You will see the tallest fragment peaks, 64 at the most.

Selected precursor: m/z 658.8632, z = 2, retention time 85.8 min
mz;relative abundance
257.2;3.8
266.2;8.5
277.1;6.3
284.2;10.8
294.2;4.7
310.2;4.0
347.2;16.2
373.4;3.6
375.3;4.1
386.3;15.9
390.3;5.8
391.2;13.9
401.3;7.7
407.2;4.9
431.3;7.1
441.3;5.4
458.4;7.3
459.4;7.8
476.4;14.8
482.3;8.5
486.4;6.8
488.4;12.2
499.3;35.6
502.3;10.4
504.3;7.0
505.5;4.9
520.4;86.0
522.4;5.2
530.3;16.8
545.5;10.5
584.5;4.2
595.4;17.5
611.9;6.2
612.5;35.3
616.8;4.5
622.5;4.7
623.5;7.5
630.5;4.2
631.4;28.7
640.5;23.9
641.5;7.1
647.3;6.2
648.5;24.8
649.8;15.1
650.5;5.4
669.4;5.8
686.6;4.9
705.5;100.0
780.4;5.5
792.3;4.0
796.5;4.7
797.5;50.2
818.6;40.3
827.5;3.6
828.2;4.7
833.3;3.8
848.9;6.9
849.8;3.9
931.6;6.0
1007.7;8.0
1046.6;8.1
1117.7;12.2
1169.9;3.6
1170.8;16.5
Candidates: {"[Carbamidomethyl]-AAADLLGQPLYK": "more likely than not"}
Marked peaks: y2 (310.2), b4 (386.3), b5-NH3 (482.3), b5 (499.3), y4-H2O (502.3), y4 (520.4), a6 (584.5), b6 (612.5), y5-H2O (630.5), y5-NH3 (631.4), y5 (648.5), precursor-H2O^2 (649.8), b7 (669.4), y6 (705.5), b8-NH3 (780.4), b8 (797.5), y7 (818.6), y8 (931.6), b10 (1007.7), y9 (1046.6), y10 (1117.7), b11 or y11-H2O (1170.8)

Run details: The analysed material came from Staphylococcus aureus subsp. aureus str. Newman. Peptides were produced with trypsin as the protease. Fragmented by CID. The fragment scans are low resolution (about ±0.5 m/z).